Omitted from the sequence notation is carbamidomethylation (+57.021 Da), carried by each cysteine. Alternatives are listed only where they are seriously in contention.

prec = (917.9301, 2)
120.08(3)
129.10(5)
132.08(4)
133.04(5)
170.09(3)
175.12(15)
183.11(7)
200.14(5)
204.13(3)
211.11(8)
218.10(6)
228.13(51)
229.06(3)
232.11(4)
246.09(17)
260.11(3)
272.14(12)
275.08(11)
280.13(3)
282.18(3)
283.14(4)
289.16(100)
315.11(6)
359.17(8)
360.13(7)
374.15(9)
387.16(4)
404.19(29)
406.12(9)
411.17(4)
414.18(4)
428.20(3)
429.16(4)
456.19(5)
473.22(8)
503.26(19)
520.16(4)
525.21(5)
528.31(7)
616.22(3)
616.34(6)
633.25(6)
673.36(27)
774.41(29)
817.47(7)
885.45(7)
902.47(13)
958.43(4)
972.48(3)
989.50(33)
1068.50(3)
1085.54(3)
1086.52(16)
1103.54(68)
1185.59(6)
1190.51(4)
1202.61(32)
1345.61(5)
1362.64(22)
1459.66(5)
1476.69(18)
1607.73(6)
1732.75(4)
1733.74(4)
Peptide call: INMNCVNSQTGLVDNR 99%
Modified residues: only the fixed ones | Calculated monoisotopic mass: 1833.8462 Da | Precursor mass error: -0.3 ppm | Backbone bonds with an ion: 14 of 15 | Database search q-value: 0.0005 | Observed mass: 1833.846 Da | Order not shown by the fragments: I1-N2
Matched peaks:
120.08(3) <unknown>
129.10(5) <unknown>
132.08(4) <unknown>
133.04(5) <Imm-C(cam)>
170.09(3) <unknown>
175.12(15) <y(1)>
183.11(7) <unknown>
200.14(5) <a(2)>
204.13(3) <unknown>
211.11(8) <b(2)-NH3>
218.10(6) <internal NM-CO>
228.13(51) <b(2)>
229.06(3) <unknown>
232.11(4) <internal CV-CO>
246.09(17) <internal NM>
260.11(3) <internal CV>
272.14(12) <y(2)-NH3>
275.08(11) <internal NC>
280.13(3) <unknown>
282.18(3) <unknown>
283.14(4) <unknown>
289.16(100) <y(2)>
315.11(6) <unknown>
359.17(8) <b(3)>
360.13(7) <internal NMN>
374.15(9) <internal NCV>
387.16(4) <y(3)-NH3>
404.19(29) <y(3)>
406.12(9) <internal MNC>
411.17(4) <unknown>
414.18(4) <unknown>
428.20(3) <unknown>
429.16(4) <unknown>
456.19(5) <b(4)-NH3>
473.22(8) <b(4)>
503.26(19) <y(4)>
520.16(4) <internal NMNC>
525.21(5) <unknown>
528.31(7) <unknown>
616.22(3) <b(5)-NH3>
616.34(6) <y(5)>
633.25(6) <b(5)>
673.36(27) <y(6)>
774.41(29) <y(7)>
817.47(7) <unknown>
885.45(7) <y(8)-NH3>
902.47(13) <y(8)>
958.43(4) <unknown>
972.48(3) <y(9)-NH3>
989.50(33) <y(9)>
1068.50(3) <unknown>
1085.54(3) <y(10)-H2O>
1086.52(16) <y(10)-NH3>
1103.54(68) <y(10)>
1185.59(6) <y(11)-NH3>
1190.51(4) <unknown>
1202.61(32) <y(11)>
1345.61(5) <y(12)-NH3>
1362.64(22) <y(12)>
1459.66(5) <y(13)-NH3>
1476.69(18) <y(13)>
1607.73(6) <y(14)>
1732.75(4) <unknown>
1733.74(4) <unknown>

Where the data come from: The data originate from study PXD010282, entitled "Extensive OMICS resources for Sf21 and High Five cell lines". The study's record names Spodoptera frugiperda and Trichoplusia ni. Conditions of this sample: strain: Sf21; material: cells; extract: tryptic peptides, high pH reversed-phase prefractionated; method: MaxQuant Andromeda peak list, HCD FTMS. Cleaved with trypsin. Multiply charged fragments may be listed at their singly charged m/z, since the data were charge-deconvoluted.